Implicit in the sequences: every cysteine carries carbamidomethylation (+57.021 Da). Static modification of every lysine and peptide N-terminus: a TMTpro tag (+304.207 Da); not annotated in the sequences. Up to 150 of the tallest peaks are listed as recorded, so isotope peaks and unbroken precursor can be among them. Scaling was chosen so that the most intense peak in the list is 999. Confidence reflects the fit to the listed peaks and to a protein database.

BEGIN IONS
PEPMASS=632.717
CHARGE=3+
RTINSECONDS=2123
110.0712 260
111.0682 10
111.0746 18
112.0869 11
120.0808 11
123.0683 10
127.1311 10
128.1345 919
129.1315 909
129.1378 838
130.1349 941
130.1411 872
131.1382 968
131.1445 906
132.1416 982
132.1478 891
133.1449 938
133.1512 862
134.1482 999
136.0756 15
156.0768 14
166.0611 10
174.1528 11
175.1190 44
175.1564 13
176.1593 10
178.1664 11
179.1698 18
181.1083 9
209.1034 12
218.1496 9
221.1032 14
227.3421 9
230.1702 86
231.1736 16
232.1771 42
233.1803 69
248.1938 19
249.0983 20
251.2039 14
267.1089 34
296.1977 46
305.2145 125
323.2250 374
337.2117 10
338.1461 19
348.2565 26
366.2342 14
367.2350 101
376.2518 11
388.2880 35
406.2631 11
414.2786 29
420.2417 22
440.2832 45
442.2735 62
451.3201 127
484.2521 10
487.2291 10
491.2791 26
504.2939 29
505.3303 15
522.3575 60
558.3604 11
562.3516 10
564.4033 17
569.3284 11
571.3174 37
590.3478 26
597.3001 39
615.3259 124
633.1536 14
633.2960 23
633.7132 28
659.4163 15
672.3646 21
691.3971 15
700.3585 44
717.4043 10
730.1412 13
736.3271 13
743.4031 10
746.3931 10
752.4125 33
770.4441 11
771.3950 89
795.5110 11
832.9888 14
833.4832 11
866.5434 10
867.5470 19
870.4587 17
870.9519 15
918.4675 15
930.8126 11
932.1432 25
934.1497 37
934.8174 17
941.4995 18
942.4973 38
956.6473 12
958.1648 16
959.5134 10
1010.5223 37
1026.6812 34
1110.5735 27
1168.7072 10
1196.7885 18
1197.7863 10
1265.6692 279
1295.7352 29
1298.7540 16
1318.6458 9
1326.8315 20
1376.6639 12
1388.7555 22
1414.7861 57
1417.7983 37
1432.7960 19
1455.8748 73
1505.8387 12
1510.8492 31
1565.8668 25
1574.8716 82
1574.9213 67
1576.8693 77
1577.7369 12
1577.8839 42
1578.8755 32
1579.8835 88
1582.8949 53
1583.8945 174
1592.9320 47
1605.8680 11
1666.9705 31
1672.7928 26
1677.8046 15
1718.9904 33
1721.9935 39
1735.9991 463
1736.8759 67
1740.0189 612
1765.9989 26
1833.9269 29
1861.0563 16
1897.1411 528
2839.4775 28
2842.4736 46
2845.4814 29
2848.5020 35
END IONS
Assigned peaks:
451.32 y1 +K
1196.79 y5
442.27 b1 +H
571.32 b2 +E
700.36 b3 +E
771.40 b4 +A
562.35 y2-H2O
414.28 a1
672.36 a3
743.40 a4
110.07 imm. H
305.21 intact tag
127.13 reporter
128.13 reporter
129.13 reporter
129.14 reporter
130.13 reporter
130.14 reporter
131.14 reporter
131.14 reporter
132.14 reporter
132.15 reporter
133.14 reporter
133.15 reporter
134.15 reporter
111.07 imm. H isotope
1197.79 y5 isotope
Likeliest peptide: HEEALKEK (90%)
Modified residues: only the fixed ones; Molecular formula: C66[13C]21H145N15[15N]6O24; Calculated mass: 1895.1298 Da; Cleavages seen: 5 of 7; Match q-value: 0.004; Residues the ladder does not order: L5-E7

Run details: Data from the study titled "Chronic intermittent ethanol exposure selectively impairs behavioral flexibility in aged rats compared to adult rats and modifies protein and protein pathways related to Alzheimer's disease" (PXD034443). The sample was sourced from Rattus norvegicus. Recorded for this sample: material: hippocampus; time: aged (70 weeks old at start); tmt mix: ethanol gavage and water gavage rats; fraction: 7. Proteolysis: trypsin. Spectra from Q Exactive HF.